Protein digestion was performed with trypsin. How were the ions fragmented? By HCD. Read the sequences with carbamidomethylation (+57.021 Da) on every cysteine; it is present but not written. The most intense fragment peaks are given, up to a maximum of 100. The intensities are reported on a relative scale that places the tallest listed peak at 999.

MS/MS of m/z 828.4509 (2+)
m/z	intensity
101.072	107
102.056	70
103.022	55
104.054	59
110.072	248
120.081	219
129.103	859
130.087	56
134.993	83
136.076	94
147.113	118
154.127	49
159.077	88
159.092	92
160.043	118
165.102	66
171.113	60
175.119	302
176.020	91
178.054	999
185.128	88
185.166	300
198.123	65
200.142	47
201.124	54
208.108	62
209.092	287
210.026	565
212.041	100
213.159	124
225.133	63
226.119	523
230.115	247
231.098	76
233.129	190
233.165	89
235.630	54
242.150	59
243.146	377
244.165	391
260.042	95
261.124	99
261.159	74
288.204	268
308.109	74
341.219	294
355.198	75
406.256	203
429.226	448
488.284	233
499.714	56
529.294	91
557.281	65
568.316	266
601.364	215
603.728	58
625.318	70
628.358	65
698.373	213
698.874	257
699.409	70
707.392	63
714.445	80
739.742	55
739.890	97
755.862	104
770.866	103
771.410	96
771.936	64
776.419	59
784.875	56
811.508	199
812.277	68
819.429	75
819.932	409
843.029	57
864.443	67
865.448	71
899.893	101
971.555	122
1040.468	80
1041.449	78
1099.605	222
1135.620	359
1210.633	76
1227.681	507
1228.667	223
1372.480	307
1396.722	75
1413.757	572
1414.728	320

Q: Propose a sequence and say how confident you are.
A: NKWQQQELIAELR, probability 0.99

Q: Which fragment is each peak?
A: immonium Q = 101.072, immonium E = 102.056, immonium W = 159.092, y1 = 175.119, b2-H2O = 225.133, b2-NH3 = 226.119, b2 = 243.146, y2 = 288.204, b3 = 429.226, y4 = 488.284, b4 = 557.281, y5 = 601.364, y11-H2O^2+ = 698.373, y11-NH3^2+ = 698.874, y11^2+ = 707.392, y6 = 714.445, y12^2+ = 771.410, precursor-H2O^2+ = 819.429, precursor-NH3^2+ = 819.932, y8 = 971.555, y9 = 1099.605, y10-NH3 = 1210.633, y10 = 1227.681, y11-NH3 = 1396.722, y11 = 1413.757